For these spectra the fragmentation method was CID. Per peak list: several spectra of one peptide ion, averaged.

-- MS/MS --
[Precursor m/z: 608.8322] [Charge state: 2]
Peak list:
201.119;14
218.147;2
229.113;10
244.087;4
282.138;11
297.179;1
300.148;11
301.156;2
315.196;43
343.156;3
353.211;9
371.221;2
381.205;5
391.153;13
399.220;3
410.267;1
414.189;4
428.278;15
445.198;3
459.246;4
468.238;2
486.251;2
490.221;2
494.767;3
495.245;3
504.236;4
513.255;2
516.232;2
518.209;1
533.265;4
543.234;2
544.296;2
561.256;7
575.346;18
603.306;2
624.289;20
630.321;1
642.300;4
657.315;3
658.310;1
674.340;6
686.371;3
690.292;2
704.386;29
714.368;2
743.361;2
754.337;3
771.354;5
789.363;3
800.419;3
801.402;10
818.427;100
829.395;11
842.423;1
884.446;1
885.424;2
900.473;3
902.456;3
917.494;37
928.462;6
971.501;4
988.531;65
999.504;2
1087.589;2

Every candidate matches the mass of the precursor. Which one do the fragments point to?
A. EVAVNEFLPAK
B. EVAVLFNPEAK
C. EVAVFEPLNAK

Option A: EVAVNEFLPAK. Matched b and y ions per candidate: 20 for A, 12 for B and 12 for C.

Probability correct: 99%
Fragment ions:
ion	m/z
y7	818.427
y9	988.531
y3	315.196
y8	917.494
y6	704.386
b6-H2O	624.289
y5	575.346
y4	428.278
a2	201.119
internal-NEF	391.153
b3-H2O	282.138
b3	300.148
y7-NH3	801.402
b2	229.113
b7-H2O	771.354
b4-H2O	381.205
b6	642.300
internal-AVNE	414.189
y9-NH3	971.501
internal-NE	244.087
internal-NEFL	504.236
y8^2	459.246
y7-H2O	800.419
b5-H2O	495.245
b4	399.220
b7	789.363
y6-H2O	686.371
b8	902.456
y8-NH3	900.473
internal-VNE	343.156
y9^2	494.767
a4	371.221
y10^2	544.296
b8-NH3	885.424
y10	1087.589
b9	999.504
y2	218.147
internal-VNEF	490.221
y9-NH3^2	486.251
b3 13C	301.156
b5	513.255
b8-H2O	884.446
y4-H2O	410.267